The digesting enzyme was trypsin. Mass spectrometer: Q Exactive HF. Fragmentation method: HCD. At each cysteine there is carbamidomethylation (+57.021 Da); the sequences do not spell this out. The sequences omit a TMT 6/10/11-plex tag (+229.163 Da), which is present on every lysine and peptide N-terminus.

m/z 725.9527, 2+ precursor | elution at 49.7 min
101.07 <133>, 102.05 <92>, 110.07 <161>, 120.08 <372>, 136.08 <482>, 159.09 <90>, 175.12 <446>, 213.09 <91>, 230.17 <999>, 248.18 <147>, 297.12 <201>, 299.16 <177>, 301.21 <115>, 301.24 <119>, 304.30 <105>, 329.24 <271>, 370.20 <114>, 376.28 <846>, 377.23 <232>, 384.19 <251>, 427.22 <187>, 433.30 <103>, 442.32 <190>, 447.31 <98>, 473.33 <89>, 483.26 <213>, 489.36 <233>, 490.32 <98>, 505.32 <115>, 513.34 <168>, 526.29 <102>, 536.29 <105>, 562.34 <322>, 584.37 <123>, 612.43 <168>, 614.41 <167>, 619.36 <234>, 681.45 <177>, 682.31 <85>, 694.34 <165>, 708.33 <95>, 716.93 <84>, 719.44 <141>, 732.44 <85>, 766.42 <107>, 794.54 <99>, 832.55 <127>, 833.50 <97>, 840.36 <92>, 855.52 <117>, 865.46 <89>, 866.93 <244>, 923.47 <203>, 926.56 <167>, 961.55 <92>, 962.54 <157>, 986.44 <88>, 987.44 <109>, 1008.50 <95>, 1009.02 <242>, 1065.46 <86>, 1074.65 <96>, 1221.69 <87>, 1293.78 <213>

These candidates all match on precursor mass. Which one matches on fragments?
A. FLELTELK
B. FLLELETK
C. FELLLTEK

Candidate A: FLELTELK.

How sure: 99%
Annotated peaks: 376.28 is y1, 489.36 is y2, 719.44 is y4, 832.55 is y5, 1074.65 is y7, 377.23 is b1, 490.32 is b2, 619.36 is b3, 732.44 is b4, 833.50 is b5, 962.54 is b6, 716.93 is precursor-H2O++, 102.05 is immonium E, 120.08 is immonium F, 230.17 is tag ion